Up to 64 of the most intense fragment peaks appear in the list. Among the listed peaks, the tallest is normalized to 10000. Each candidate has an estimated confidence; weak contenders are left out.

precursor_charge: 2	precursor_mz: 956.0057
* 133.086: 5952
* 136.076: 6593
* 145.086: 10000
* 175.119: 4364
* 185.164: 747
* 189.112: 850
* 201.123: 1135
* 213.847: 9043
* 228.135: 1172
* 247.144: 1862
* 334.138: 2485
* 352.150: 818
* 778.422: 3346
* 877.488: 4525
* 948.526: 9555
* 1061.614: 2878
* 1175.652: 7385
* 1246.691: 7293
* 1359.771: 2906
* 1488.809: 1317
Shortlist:
1. STYAELANLAVNQTFIR: near certain, 99%
Modifications: none | Molecular formula: C85H135N23O27 | Intensity explained: 65% | Order not shown by the fragments: S1-Y3, N12-I16
Ion assignments: 136.076 imm. Y, 175.119 y1, 228.135 NL internal, 334.138 b3-18, 352.150 b3, 778.422 y6, 877.488 y7, 948.526 y8, 1061.614 y9, 1175.652 y10, 1246.691 y11, 1359.771 y12, 1488.809 y13

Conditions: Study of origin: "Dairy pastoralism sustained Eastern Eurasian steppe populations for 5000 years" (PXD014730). Sample conditions: organism: Homo sapiens (ancient); material: dental calculus; extract: demineralized, SP3 protein extraction. The digesting enzyme was trypsin. Instrument used: Q Exactive.